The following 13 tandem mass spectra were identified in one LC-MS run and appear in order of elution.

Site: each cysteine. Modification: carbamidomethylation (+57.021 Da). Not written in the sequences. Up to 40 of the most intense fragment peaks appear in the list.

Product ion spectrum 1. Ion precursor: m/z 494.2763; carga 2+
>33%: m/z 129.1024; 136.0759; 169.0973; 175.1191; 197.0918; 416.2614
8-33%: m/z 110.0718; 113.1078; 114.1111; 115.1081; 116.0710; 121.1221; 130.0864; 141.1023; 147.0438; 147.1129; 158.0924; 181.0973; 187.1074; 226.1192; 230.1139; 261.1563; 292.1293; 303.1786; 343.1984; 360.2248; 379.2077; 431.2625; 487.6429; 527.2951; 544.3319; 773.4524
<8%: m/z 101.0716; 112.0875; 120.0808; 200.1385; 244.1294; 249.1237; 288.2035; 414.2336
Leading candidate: [+42.0106]-TATQLAVNK [0.99]
PTMs: acetylation on the N-terminus
Molecular formula: C42H74N12O15
Precursor error: -1.6 ppm
Bond coverage: 5 of 8
Protein: T-complex protein 1 subunit eta (CCT7, Q99832)
Precursor neutral mass: 986.538 Da
Peaks accounted for: 101.0716 -> Imm-Q; 116.0710 -> a1+; 129.1024 -> y1-H2O+; 130.0864 -> y1-NH3+; 147.1129 -> y1+; 187.1074 -> a2+; 197.0918 -> b2-H2O+; 244.1294 -> y2-NH3+; 261.1563 -> y2+; 343.1984 -> y3-NH3+; 360.2248 -> y3+; 414.2336 -> y4-NH3+; 431.2625 -> y4+; 773.4524 -> y7+

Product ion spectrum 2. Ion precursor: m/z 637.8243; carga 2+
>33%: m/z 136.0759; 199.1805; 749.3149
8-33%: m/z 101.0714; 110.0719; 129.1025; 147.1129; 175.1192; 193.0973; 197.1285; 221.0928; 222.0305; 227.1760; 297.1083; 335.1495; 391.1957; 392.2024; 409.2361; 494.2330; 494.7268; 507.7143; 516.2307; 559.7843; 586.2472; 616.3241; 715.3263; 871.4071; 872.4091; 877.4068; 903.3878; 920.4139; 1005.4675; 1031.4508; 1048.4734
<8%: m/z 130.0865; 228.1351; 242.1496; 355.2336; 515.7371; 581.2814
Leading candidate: ILQK[+43.0058]YNHCR [0.85] or [+43.0058]-ILQKYNHCR [0.10]
Localization is not certain.
PTMs: carbamylation on K4
Molecular formula: C54H87N19O15S
Precursor error: -0.7 ppm
Bond coverage: 7 of 8
Protein: UTP--glucose-1-phosphate uridylyltransferase (UGP2, Q16851)
Precursor neutral mass: 1273.634 Da
Peaks accounted for (best match): 101.0714 -> Imm-Q; 110.0719 -> Imm-H; 136.0759 -> Imm-Y; 175.1192 -> y1+; 199.1805 -> a2+; 227.1760 -> b2+; 242.1496 -> internal LQ; 335.1495 -> y2+; 355.2336 -> b3+; 516.2307 -> y7-NH3++; 581.2814 -> y8++; 586.2472 -> y4+; 749.3149 -> y5+; 903.3878 -> y6-NH3+; 920.4139 -> y6+; 1031.4508 -> y7-NH3+; 1048.4734 -> y7+

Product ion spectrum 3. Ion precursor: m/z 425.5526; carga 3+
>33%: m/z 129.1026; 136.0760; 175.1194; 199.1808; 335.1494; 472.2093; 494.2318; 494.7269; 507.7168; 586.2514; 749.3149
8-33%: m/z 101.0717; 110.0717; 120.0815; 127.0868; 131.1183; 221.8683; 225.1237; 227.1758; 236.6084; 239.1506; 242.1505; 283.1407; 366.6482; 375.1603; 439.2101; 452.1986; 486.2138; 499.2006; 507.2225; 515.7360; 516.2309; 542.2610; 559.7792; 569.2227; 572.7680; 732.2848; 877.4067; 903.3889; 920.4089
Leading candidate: [+43.0058]-ILQKYNHCR [0.99]
PTMs: carbamylation on the N-terminus
Molecular formula: C54H87N19O15S
Precursor error: +0.8 ppm
Bond coverage: 7 of 8
Protein: UTP--glucose-1-phosphate uridylyltransferase (UGP2, Q16851)
Precursor neutral mass: 1273.636 Da
Peaks accounted for: 101.0717 -> Imm-Q; 110.0717 -> Imm-H; 129.1026 -> a1+; 136.0760 -> Imm-Y; 175.1194 -> y1+; 236.6084 -> y3++; 242.1505 -> internal LQ; 335.1494 -> y2+; 366.6482 -> y5-NH3++; 375.1603 -> y5++; 439.2101 -> y6++; 472.2093 -> y3+; 494.7269 -> y7-NH3++; 542.2610 -> b8-NH3++; 559.7792 -> y8++; 569.2227 -> y4-NH3+; 586.2514 -> y4+; 732.2848 -> y5-NH3+; 749.3149 -> y5+; 877.4067 -> y6+

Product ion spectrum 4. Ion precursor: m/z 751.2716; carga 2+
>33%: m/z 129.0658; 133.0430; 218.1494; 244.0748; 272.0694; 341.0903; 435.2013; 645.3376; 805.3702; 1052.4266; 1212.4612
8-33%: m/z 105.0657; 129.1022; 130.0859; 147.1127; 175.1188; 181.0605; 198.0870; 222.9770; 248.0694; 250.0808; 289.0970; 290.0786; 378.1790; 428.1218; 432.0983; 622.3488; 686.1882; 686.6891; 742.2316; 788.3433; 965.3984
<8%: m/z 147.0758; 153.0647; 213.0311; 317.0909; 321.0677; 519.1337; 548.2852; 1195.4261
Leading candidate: [+42.0106]-SCCSCCPLGCAK [0.99]
PTMs: acetylation on the N-terminus
Molecular formula: C55H92N18O21S5
Precursor error: -0.1 ppm
Bond coverage: 10 of 11
Precursor neutral mass: 1500.529 Da
Peaks accounted for: 129.1022 -> y1-H2O+; 130.0859 -> y1-NH3+; 133.0430 -> Imm-C(cam); 147.1127 -> y1+; 218.1494 -> y2+; 248.0694 -> internal CS; 272.0694 -> b2-H2O+; 289.0970 -> internal GCA; 290.0786 -> b2+; 321.0677 -> internal CC; 378.1790 -> y3+; 432.0983 -> b3-H2O+; 435.2013 -> y4+; 519.1337 -> b4-H2O+; 548.2852 -> y5+; 645.3376 -> y6+; 788.3433 -> y7-NH3+; 805.3702 -> y7+; 965.3984 -> y8+; 1052.4266 -> y9+; 1195.4261 -> y10-NH3+; 1212.4612 -> y10+

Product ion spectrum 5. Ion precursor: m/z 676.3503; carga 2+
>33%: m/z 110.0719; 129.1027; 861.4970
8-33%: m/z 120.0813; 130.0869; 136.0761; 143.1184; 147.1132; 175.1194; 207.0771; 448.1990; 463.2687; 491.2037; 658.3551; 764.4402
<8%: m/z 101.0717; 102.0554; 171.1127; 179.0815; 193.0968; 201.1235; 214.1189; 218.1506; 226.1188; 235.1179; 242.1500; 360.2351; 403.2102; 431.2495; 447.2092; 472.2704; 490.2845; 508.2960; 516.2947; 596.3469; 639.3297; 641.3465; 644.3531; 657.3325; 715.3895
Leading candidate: [+43.0058]-YFHPPAHLQAK [0.99]
PTMs: carbamylation on the N-terminus
Molecular formula: C64H90N18O15
Precursor error: +2.0 ppm
Bond coverage: 7 of 10
Precursor neutral mass: 1350.686 Da
Peaks accounted for: 101.0717 -> Imm-Q; 110.0719 -> Imm-H; 120.0813 -> Imm-F; 129.1027 -> y1-H2O+; 130.0869 -> y1-NH3+; 136.0761 -> Imm-Y; 147.1132 -> y1+; 179.0815 -> a1+; 201.1235 -> y2-NH3+; 207.0771 -> b1+; 218.1506 -> y2+; 235.1179 -> internal HP; 242.1500 -> internal LQ; 403.2102 -> internal HPPA; 431.2495 -> y8++; 447.2092 -> b7++; 491.2037 -> b3+; 516.2947 -> internal PPAHL; 596.3469 -> y5+; 644.3531 -> internal PPAHLQ; 764.4402 -> y7+; 861.4970 -> y8+

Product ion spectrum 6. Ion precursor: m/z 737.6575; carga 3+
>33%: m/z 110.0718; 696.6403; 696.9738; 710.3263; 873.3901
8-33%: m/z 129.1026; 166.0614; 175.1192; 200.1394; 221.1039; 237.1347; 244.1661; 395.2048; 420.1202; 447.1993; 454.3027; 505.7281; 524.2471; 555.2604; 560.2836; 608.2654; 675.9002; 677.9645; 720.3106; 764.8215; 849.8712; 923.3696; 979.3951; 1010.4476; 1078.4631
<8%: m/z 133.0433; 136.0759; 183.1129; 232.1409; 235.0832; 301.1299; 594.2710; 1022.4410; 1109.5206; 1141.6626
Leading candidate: [+42.0106]-M[+15.9949]HSVGICGSDVHYWEYGR [0.90]
PTMs: acetylation on the N-terminus and oxidation on M1
Molecular formula: C96H135N27O30S2
Precursor error: +8.9 ppm
Bond coverage: 10 of 17
Protein: Sorbitol dehydrogenase (SORD, Q00796)
Precursor neutral mass: 2209.951 Da
Peaks accounted for: 110.0718 -> Imm-H; 133.0433 -> Imm-C(cam); 136.0759 -> Imm-Y; 175.1192 -> y1+; 232.1409 -> y2+; 237.1347 -> internal VH; 301.1299 -> internal HY; 395.2048 -> y3+; 420.1202 -> internal CGSD; 505.7281 -> y7++; 524.2471 -> y4+; 555.2604 -> y8++; 710.3263 -> y5+; 764.8215 -> y12++; 849.8712 -> y14++; 873.3901 -> y6+; 1010.4476 -> y7+; 1109.5206 -> y8+

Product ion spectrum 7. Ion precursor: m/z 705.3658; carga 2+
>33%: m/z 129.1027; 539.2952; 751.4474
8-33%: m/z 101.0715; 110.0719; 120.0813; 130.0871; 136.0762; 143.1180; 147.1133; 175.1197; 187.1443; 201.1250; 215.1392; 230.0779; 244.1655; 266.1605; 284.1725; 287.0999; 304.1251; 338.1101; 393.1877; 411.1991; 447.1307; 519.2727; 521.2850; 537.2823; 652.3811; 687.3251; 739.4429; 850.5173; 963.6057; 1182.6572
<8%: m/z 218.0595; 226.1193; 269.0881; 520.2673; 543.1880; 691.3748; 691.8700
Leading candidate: NN[+0.9840]GCLVVLPGTHK [0.90] or N[+0.9840]NGCLVVLPGTHK [0.10]
Localization is not certain.
PTMs: deamidation on N2
Molecular formula: C60H100N18O19S
Precursor error: +2.7 ppm
Bond coverage: 9 of 12
Protein: Phytanoyl-CoA dioxygenase, peroxisomal (PHYH, O14832)
Precursor neutral mass: 1408.717 Da
Peaks accounted for (best match): 110.0719 -> Imm-H; 129.1027 -> y1-H2O+; 130.0871 -> y1-NH3+; 147.1133 -> y1+; 218.0595 -> internal GC; 230.0779 -> b2+; 266.1605 -> y2-H2O+; 269.0881 -> b3-H2O+; 284.1725 -> y2+; 287.0999 -> b3+; 393.1877 -> internal PGTH; 447.1307 -> b4+; 521.2850 -> y5-H2O+; 539.2952 -> y5+; 543.1880 -> b5-NH3+; 652.3811 -> y6+; 751.4474 -> y7+; 850.5173 -> y8+; 963.6057 -> y9+

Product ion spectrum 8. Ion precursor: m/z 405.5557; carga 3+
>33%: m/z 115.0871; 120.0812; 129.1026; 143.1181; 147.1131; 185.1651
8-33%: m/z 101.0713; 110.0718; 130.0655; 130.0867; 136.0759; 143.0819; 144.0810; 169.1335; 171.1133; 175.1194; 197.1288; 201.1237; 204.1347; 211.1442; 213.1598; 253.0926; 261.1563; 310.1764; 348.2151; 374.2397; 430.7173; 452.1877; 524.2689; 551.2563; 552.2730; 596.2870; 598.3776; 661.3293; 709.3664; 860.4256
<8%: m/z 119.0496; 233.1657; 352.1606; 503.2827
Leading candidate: [+43.0058]-VLVAQHDVYK [0.99]
PTMs: carbamylation on the N-terminus
Molecular formula: C55H87N15O16
Precursor error: -0.2 ppm
Bond coverage: 6 of 9
Protein: Electron transfer flavoprotein subunit alpha, mitochondrial (ETFA, P13804)
Precursor neutral mass: 1213.645 Da
Peaks accounted for: 101.0713 -> Imm-Q; 110.0718 -> Imm-H; 115.0871 -> a1+; 129.1026 -> y1-H2O+; 130.0867 -> y1-NH3+; 136.0759 -> Imm-Y; 143.0819 -> b1+; 147.1131 -> y1+; 310.1764 -> y2+; 352.1606 -> internal HDV; 430.7173 -> y7++; 452.1877 -> internal AQHD; 524.2689 -> y4+; 661.3293 -> y5+; 860.4256 -> y7+

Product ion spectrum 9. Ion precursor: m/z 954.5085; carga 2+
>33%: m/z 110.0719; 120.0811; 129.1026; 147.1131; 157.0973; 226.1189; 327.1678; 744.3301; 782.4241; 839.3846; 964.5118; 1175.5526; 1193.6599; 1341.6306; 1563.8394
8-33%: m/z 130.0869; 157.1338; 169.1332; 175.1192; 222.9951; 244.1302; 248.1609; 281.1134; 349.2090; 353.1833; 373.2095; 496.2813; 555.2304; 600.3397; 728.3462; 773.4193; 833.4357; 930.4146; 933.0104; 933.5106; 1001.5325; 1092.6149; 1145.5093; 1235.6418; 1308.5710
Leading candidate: [+43.0058]-LSTPSSVTKPANSVFTTK [0.99]
PTMs: carbamylation on the N-terminus
Molecular formula: C83H138N22O29
Precursor error: +1.3 ppm
Bond coverage: 10 of 17
Protein: Zinc finger CCCH-type antiviral protein 1 (ZC3HAV1, Q7Z2W4)
Precursor neutral mass: 1907.002 Da
Peaks accounted for: 120.0811 -> Imm-F; 129.1026 -> a1+; 130.0869 -> y1-NH3+; 147.1131 -> y1+; 157.0973 -> b1+; 226.1189 -> b2-H2O+; 244.1302 -> b2+; 248.1609 -> y2+; 327.1678 -> b3-H2O+; 349.2090 -> y3+; 496.2813 -> y4+; 600.3397 -> internal PSSVTK; 773.4193 -> y15-H2O++; 782.4241 -> y15++; 964.5118 -> y9+; 1092.6149 -> y10+; 1193.6599 -> y11+; 1563.8394 -> y15+

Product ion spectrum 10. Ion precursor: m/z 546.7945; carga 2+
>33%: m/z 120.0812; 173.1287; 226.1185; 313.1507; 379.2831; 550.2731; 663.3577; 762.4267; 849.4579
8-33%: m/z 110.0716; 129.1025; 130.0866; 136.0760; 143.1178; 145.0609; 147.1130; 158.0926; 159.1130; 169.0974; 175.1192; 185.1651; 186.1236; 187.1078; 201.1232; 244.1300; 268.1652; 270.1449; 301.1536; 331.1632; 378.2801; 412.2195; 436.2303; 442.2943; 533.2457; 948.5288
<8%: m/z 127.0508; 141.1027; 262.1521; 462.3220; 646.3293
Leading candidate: [+43.0058]-TVSVLNGGFR [0.99]
PTMs: carbamylation on the N-terminus
Molecular formula: C47H77N15O15
Precursor error: +1.9 ppm
Bond coverage: 7 of 9
Protein: Thiosulfate sulfurtransferase (TST, Q16762)
Precursor neutral mass: 1091.574 Da
Peaks accounted for: 120.0812 -> Imm-F; 145.0609 -> b1+; 158.0926 -> y1-NH3+; 159.1130 -> internal VS-CO; 169.0974 -> internal VS-H2O; 175.1192 -> y1+; 187.1078 -> internal VS; 226.1185 -> b2-H2O+; 244.1300 -> b2+; 313.1507 -> b3-H2O+; 331.1632 -> b3+; 412.2195 -> b4-H2O+; 436.2303 -> y4+; 533.2457 -> y5-NH3+; 550.2731 -> y5+; 646.3293 -> y6-NH3+; 663.3577 -> y6+; 762.4267 -> y7+; 849.4579 -> y8+; 948.5288 -> y9+

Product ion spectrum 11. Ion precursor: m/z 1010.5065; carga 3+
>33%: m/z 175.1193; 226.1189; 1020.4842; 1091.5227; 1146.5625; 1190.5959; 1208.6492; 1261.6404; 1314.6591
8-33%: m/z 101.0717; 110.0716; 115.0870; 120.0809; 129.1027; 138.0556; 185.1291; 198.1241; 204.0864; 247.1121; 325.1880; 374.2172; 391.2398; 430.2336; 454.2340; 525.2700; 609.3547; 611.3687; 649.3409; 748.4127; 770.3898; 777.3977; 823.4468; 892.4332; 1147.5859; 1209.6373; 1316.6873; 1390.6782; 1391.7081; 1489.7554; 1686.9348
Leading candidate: ALVQAQHPDWPAPQVEAVAQDQFQGAAR picked at isotope +1 [0.90]
PTMs: none
Molecular formula: C134H202N40O41
Bond coverage: 15 of 27
Protein: Hyaluronidase-1 (HYAL1, Q12794)
Precursor neutral mass: 3028.498 Da (M+1 peak)
Peaks accounted for: 101.0717 -> Imm-Q; 110.0716 -> Imm-H; 120.0809 -> Imm-F; 175.1193 -> y1+; 185.1291 -> b2+; 198.1241 -> internal PQ-CO; 226.1189 -> internal PQ; 325.1880 -> internal PQV; 374.2172 -> y4+; 454.2340 -> internal PQVE; 525.2700 -> internal PQVEA; 649.3409 -> y6+; 748.4127 -> b7+; 770.3898 -> b14++; 777.3977 -> y7+; 892.4332 -> y8+; 1020.4842 -> y9+; 1091.5227 -> y10+; 1146.5625 -> b10+; 1190.5959 -> y11+; 1261.6404 -> y12+; 1314.6591 -> b12+; 1390.6782 -> y13+; 1489.7554 -> y14+

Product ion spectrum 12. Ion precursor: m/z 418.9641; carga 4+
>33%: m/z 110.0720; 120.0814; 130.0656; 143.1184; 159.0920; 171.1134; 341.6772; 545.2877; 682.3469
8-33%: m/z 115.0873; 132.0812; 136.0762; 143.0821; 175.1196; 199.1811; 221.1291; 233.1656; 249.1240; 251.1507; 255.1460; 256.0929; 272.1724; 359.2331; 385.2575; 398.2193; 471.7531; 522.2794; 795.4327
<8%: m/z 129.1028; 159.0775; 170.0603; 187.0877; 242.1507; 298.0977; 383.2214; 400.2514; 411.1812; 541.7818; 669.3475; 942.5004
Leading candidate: VAASDWTFLHCLPR [0.99]
PTMs: only the fixed ones
Molecular formula: C76H113N21O20S
Precursor error: +4.9 ppm
Bond coverage: 10 of 13
Protein: Ornithine transcarbamylase, mitochondrial (OTC, P00480)
Precursor neutral mass: 1671.827 Da
Peaks accounted for: 110.0720 -> Imm-H; 115.0873 -> internal AA-CO; 120.0814 -> Imm-F; 143.0821 -> internal AA; 143.1184 -> a2+; 159.0775 -> internal AS; 159.0920 -> Imm-W; 171.1134 -> b2+; 175.1196 -> y1+; 221.1291 -> internal TF-CO; 242.1507 -> b3+; 249.1240 -> internal TF; 251.1507 -> internal LH; 255.1460 -> y2-NH3+; 272.1724 -> y2+; 298.0977 -> internal HC; 341.6772 -> y5++; 385.2575 -> y3+; 398.2193 -> y6++; 411.1812 -> internal LHC; 471.7531 -> y7++; 522.2794 -> y8++; 545.2877 -> y4+; 682.3469 -> y5+; 795.4327 -> y6+; 942.5004 -> y7+

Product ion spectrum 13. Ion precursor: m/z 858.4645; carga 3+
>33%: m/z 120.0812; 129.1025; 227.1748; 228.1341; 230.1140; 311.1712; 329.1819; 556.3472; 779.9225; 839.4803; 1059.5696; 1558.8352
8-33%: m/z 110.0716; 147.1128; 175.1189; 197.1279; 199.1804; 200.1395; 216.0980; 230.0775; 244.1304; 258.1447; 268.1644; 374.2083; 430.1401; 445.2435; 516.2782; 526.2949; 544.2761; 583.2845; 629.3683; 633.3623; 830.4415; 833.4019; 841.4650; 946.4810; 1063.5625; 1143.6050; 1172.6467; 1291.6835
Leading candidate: [+43.0058]-AITQSGVITTPGIIDSHPWPLAQK [0.90]
PTMs: carbamylation on the N-terminus
Molecular formula: C116H185N31O35
Precursor error: +2.6 ppm
Bond coverage: 10 of 23
Protein: Carboxylesterase 3 (CES3, Q6UWW8)
Precursor neutral mass: 2572.372 Da
Peaks accounted for: 110.0716 -> Imm-H; 129.1025 -> y1-H2O+; 147.1128 -> y1+; 199.1804 -> internal II-CO; 200.1395 -> a2+; 216.0980 -> internal QS; 227.1748 -> internal II; 228.1341 -> b2+; 230.1140 -> internal TQ; 244.1304 -> internal SGV; 258.1447 -> y2-NH3+; 268.1644 -> internal PGI; 311.1712 -> b3-H2O+; 329.1819 -> b3+; 516.2782 -> a5+; 544.2761 -> b5+; 556.3472 -> y5+; 583.2845 -> b6-H2O+; 779.9225 -> y14++; 830.4415 -> y15++; 839.4803 -> y7+; 1063.5625 -> y9+; 1291.6835 -> y11+; 1558.8352 -> y14+

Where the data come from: Derived from Homo sapiens. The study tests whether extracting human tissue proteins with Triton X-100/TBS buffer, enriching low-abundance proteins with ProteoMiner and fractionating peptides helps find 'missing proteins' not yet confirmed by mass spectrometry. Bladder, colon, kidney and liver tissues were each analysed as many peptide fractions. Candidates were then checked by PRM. Sample conditions: material: liver tissue; method: LC-MS/MS, Q Exactive HF. The peptides come from proteins digested with trypsin. Fragmentation was done with HCD.